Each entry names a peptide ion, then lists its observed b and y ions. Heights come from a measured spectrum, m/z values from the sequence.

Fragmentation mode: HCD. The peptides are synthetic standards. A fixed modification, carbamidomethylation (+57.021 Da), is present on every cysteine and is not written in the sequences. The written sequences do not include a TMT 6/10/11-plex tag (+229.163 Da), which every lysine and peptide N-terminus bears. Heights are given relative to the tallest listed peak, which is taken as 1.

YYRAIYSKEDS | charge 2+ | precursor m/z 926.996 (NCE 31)
    393.234 0.03 <b1>
    707.377 0.01 <y4>
    712.398 0.03 <b3>
    752.440 0.04 <b8++>
    794.409 0.02 <y5>
    816.961 0.13 <b9++>
    874.475 1.00 <b10++>
    896.519 0.04 <b5>
    957.473 0.03 <y6>
    1070.557 0.01 <y7>
    1141.594 0.03 <y8>

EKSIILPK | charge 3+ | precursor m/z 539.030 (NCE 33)
    237.168 0.10 <y2++>
    293.710 0.02 <y3++>
    358.739 0.08 <b2++>
    359.213 0.04 <b1>
    376.276 0.12 <y1>
    402.255 0.17 <b3++>
    458.797 0.67 <b4++>
    473.328 1.00 <y2>
    515.339 0.91 <b5++>
    571.881 0.82 <b6++>
    586.413 0.25 <y3>
    628.939 0.10 <y7++>
    699.497 0.19 <y4>
    716.471 0.01 <b2>
    803.503 0.02 <b3>
    812.581 0.03 <y5>
    899.613 0.03 <y6>
    916.587 0.05 <b4>
    1029.671 0.07 <b5>
    1142.755 0.07 <b6>

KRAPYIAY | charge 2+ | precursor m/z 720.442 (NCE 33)
    182.081 0.08 <y1>
    253.118 0.16 <y2>
    537.845 0.49 <b5++>
    594.387 0.71 <b6++>
    626.318 0.08 <y5>
    629.905 1.00 <b7++>
    814.566 0.09 <b3>
    1074.682 0.07 <b5>

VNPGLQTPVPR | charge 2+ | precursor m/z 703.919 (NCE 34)
    175.119 0.11 <y1>
    272.172 0.26 <y2>
    329.239 1.00 <b1>
    443.282 0.97 <b2>
    468.293 0.23 <y4>
    482.782 0.07 <y9++>
    540.334 0.04 <b3>
    569.341 0.11 <y5>
    597.356 0.14 <b4>
    697.399 0.12 <y6>
    710.440 0.21 <b5>
    810.483 0.08 <y7>
    838.498 0.18 <b6>
    867.505 0.11 <y8>
    939.546 0.24 <b7>
    964.557 0.65 <y9>
    1078.600 0.58 <y10>
    1135.667 0.15 <b9>

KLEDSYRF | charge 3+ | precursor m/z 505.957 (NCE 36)
    166.086 0.24 <y1>
    294.218 0.08 <b1++>
    322.187 0.05 <y2>
    350.760 0.07 <b2++>
    415.281 0.20 <b3++>
    472.794 1.00 <b4++>
    516.310 0.44 <b5++>
    572.283 0.54 <y4>
    597.842 0.32 <b6++>
    687.310 0.10 <y5>
    816.352 0.11 <y6>
    929.436 0.21 <y7>

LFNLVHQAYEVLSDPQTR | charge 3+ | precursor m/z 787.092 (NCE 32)
    175.119 0.03 <y1>
    343.254 0.04 <b1>
    477.292 0.27 <b6++>
    490.323 0.01 <b2>
    501.278 1.00 <y4>
    541.321 0.54 <b7++>
    576.840 0.52 <b8++>
    604.366 0.10 <b3>
    616.305 0.05 <y5>
    658.372 0.15 <b9++>
    703.337 0.17 <y6>
    717.450 0.24 <b4>
    722.893 0.49 <b10++>
    772.427 0.25 <b11++>
    828.969 0.07 <b12++>
    872.485 0.02 <b13++>
    915.489 0.17 <y8>
    929.999 0.15 <b14++>
    953.577 0.13 <b6>
    1044.532 0.19 <y9>
    1081.636 0.02 <b7>
    1152.673 0.01 <b8>
    1207.595 0.24 <y10>
    1278.632 0.22 <y11>
    1406.691 0.09 <y12>
    1543.750 0.02 <y13>

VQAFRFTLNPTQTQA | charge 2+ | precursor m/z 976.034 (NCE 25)
    218.114 0.14 <y2>
    319.161 0.20 <y3>
    329.239 0.32 <b1>
    447.220 0.07 <y4>
    457.297 0.15 <b2>
    528.334 0.10 <b3>
    548.267 0.06 <y5>
    645.320 0.71 <y6>
    653.877 0.21 <b9++>
    675.403 0.10 <b4>
    702.404 0.07 <b10++>
    752.927 0.14 <b11++>
    759.363 0.22 <y7>
    816.957 0.70 <b12++>
    867.480 0.49 <b13++>
    931.510 1.00 <b14++>
    1192.704 0.17 <b8>
    1306.747 0.62 <b9>
    1504.847 0.12 <b11>